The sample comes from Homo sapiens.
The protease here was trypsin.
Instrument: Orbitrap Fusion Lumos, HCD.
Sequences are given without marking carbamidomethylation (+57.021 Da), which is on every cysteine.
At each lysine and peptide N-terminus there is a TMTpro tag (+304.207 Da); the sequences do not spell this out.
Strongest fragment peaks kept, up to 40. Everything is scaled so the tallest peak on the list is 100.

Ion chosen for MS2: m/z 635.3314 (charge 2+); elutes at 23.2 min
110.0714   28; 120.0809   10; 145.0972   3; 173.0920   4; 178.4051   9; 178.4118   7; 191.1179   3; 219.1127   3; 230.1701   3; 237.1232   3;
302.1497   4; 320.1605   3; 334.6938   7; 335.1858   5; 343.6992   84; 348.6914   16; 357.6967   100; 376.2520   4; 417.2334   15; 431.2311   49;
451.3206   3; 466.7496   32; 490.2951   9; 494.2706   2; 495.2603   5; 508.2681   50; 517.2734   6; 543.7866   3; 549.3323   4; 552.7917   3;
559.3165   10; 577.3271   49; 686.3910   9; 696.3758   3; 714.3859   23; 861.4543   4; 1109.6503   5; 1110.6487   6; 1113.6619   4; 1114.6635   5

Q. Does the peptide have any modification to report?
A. Nope.

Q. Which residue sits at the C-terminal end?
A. Residue: phenylalanine (F).

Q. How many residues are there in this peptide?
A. Residues: 9.

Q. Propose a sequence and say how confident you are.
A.
* ANSHFATAF [0.99]

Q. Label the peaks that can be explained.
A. {"H immonium": 110.0714, "F immonium": 120.0809, "int. AT-CO": 145.0972, "int. AT": 173.0920, "y2-H2O": 219.1127, "y2": 237.1232, "y3-H2O": 320.1605, "b4-H2O++": 348.6914, "b4++": 357.6967, "b1": 376.2520, "b5++": 431.2311, "b6++": 466.7496, "b2": 490.2951, "b7-H2O++": 508.2681, "b7++": 517.2734, "b8-H2O++": 543.7866, "a3": 549.3323, "b8++": 552.7917, "b3-H2O": 559.3165, "b3": 577.3271, "a4": 686.3910, "b4-H2O": 696.3758, "b4": 714.3859, "b5": 861.4543}

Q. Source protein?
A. Antithrombin-III (SERPINC1, P41361, Bos taurus), residues 87 to 95.

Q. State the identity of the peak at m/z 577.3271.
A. The signal at m/z 577.3271 corresponds to b3, namely the first 3 residues (ANS), charge 1+.

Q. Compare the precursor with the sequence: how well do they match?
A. By calculation the m/z is 635.3310, which means an error of +0.6 ppm.